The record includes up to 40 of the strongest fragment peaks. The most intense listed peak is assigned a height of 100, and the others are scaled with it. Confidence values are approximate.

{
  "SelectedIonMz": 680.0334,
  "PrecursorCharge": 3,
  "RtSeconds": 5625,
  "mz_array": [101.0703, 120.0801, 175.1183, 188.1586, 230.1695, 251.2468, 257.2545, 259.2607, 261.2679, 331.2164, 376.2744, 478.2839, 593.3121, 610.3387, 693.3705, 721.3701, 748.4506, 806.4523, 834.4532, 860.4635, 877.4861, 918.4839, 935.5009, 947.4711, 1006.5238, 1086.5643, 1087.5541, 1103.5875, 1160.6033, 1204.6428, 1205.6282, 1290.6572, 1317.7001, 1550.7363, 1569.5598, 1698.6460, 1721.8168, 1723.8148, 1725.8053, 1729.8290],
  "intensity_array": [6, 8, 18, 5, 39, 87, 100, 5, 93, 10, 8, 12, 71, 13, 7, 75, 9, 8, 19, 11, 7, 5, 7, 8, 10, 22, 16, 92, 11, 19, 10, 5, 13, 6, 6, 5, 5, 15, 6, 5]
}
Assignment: [+229.1629]-TFDQLTPEESK[+229.1629]ER - 0.99
Mods: a TMT 6/10/11-plex tag on the N-terminus and a TMT 6/10/11-plex tag on K11
Molecular formula: C83[13C]8H146N20[15N]2O30
Theoretical neutral mass: 2037.0784 Da
Precursor error: -0.0 ppm
Bonds covered: 10 of 12
Organism: Mytilus galloprovincialis
Measured neutral mass: 2037.078 Da
Stretches of unproven order: S10-E12
Fragment matches:
| m/z | ion |
|---|---|
| 175.1183 | y1+ +R |
| 748.4506 | y4+ +SK[+229.1629]E |
| 877.4861 | y5+ +E |
| 1006.5238 | y6+ +E |
| 1103.5875 | y7+ +P |
| 1204.6428 | y8+ +T |
| 331.2164 | b1+ +[+229.1629]-T |
| 478.2839 | b2+ +F |
| 593.3121 | b3+ +D |
| 721.3701 | b4+ +Q |
| 834.4532 | b5+ +L |
| 935.5009 | b6+ +T |
| 860.4635 | y5-NH3+ |
| 1086.5643 | y7-NH3+ |
| 918.4839 | b6-NH3+ |
| 693.3705 | a4+ |
| 101.0703 | imm. Q |
| 120.0801 | imm. F |
| 230.1695 | intact tag |

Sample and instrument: The sample was obtained from Mytilus galloprovincialis. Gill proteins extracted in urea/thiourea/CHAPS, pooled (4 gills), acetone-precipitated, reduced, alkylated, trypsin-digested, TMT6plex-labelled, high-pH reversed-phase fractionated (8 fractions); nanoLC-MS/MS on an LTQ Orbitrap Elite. Sample conditions: run type: fraction series; material: gills; mixed conditions: control, solvent control (acetone) and TDCPP 10 µg/L at 7 and 28 days; extract: high pH reversed-phase peptide fraction; fraction: fraction 4. Digestion protease: trypsin. Mass spectrometer used: LTQ Orbitrap Elite.